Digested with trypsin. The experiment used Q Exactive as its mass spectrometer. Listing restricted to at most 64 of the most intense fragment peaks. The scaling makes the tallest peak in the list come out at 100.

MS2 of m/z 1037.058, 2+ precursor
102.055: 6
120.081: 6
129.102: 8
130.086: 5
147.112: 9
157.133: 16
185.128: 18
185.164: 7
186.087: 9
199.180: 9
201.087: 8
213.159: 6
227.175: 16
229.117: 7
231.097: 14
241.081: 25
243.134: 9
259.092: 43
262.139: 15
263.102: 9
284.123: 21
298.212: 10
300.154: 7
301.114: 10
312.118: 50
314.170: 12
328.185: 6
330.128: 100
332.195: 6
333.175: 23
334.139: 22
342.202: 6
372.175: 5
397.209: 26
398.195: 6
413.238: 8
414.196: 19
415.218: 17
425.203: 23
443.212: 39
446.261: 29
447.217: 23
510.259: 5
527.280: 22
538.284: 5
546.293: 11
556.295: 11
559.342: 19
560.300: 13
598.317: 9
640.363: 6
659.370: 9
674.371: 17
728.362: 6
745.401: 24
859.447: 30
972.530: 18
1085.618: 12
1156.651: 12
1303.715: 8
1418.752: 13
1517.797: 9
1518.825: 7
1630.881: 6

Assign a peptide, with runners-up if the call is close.
EEAILVDFALLNADILADK
Reliability: 99%

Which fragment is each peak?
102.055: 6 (a1+)
120.081: 6 (imm. F)
129.102: 8 (y1-H2O+)
130.086: 5 (y1-NH3+)
147.112: 9 (y1+)
157.133: 16 (internal AI-CO)
185.128: 18 (internal AI)
185.164: 7 (internal LV-CO)
186.087: 9 (internal NA)
199.180: 9 (internal IL-CO)
201.087: 8 (internal EA)
213.159: 6 (internal LV)
227.175: 16 (internal IL)
229.117: 7 (internal DI)
231.097: 14 (a2+)
241.081: 25 (b2-H2O+)
243.134: 9 (?)
259.092: 43 (b2+)
262.139: 15 (y2+)
263.102: 9 (internal DF)
284.123: 21 (?)
298.212: 10 (internal AIL)
300.154: 7 (internal ADI)
301.114: 10 (internal NAD)
312.118: 50 (b3-H2O+)
314.170: 12 (internal EAI)
328.185: 6 (internal LVD)
330.128: 100 (b3+)
332.195: 6 (internal FAL)
333.175: 23 (y3+)
334.139: 22 (internal DFA)
342.202: 6 (internal DIL)
372.175: 5 (?)
397.209: 26 (?)
398.195: 6 (?)
413.238: 8 (internal ADIL)
414.196: 19 (internal LNAD)
415.218: 17 (a4+)
425.203: 23 (b4-H2O+)
443.212: 39 (b4+)
446.261: 29 (y4+)
447.217: 23 (?)
510.259: 5 (?)
527.280: 22 (?)
538.284: 5 (b5-H2O+)
546.293: 11 (?)
556.295: 11 (b5+)
559.342: 19 (y5+)
560.300: 13 (?)
598.317: 9 (?)
640.363: 6 (?)
659.370: 9 (?)
674.371: 17 (y6+)
728.362: 6 (?)
745.401: 24 (y7+)
859.447: 30 (y8+)
972.530: 18 (y9+)
1085.618: 12 (y10+)
1156.651: 12 (y11+)
1303.715: 8 (y12+)
1418.752: 13 (y13+)
1517.797: 9 (y14+)
1518.825: 7 (?)
1630.881: 6 (y15+)

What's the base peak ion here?
m/z 330.128 is due to b3+, that is, the first 3 residues (EEA), charge 1+.

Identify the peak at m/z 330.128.
It is b3+ at m/z 330.128: the first 3 residues (EEA), charge 1+.

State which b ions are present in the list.
b2, b3, b4 and b5.

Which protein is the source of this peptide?
Flagellar filament outer layer protein (HMPREF9195_02104, A0AA87TE87, Treponema medium), residues 22 to 40.